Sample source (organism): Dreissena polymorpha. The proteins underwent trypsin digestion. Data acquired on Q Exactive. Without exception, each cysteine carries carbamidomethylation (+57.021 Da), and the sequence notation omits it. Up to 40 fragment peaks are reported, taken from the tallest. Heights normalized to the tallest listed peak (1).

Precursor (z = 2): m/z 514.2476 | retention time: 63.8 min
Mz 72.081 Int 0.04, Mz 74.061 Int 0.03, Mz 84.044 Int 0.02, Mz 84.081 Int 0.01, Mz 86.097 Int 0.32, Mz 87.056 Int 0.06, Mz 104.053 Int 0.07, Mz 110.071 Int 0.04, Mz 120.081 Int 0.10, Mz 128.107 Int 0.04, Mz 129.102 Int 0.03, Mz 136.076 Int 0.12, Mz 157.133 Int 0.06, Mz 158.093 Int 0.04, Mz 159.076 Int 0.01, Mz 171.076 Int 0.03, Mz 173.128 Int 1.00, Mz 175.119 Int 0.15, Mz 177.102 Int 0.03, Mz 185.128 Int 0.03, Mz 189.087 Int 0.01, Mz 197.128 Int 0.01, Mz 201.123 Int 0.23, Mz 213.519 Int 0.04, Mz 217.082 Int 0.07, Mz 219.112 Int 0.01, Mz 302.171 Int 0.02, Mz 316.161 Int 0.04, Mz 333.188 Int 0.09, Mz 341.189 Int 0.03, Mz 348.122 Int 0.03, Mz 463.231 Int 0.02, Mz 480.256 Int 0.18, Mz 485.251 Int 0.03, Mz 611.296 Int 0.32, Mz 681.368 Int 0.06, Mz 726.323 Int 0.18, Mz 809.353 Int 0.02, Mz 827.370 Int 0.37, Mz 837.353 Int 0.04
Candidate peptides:
1. SLTDMFSAR (firm)
Modified residues: none
Monoisotopic mass: 1026.4804 Da
Intensity explained: 82%
Bond coverage: 6 of 8
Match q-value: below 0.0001
Protein match: EF-hand domain-containing protein (DPMN_069916, A0A9D4BVA5)
Organism: Dreissena polymorpha
Order not fixed by the main ion series: S1-L2, S7-A8
Fragment annotation:
  74.061 Imm-T
  86.097 Imm-L/I
  104.053 Imm-M
  120.081 Imm-F
  158.093 y1-NH3
  159.076 int. SA
  173.128 a2
  175.119 y1
  189.087 int. TD-CO
  201.123 b2
  217.082 int. TD
  302.171 b3
  316.161 y3-NH3
  333.188 y3
  348.122 int. TDM
  463.231 y4-NH3
  480.256 y4
  611.296 y5
  726.323 y6
  809.353 y7-H2O
  827.370 y7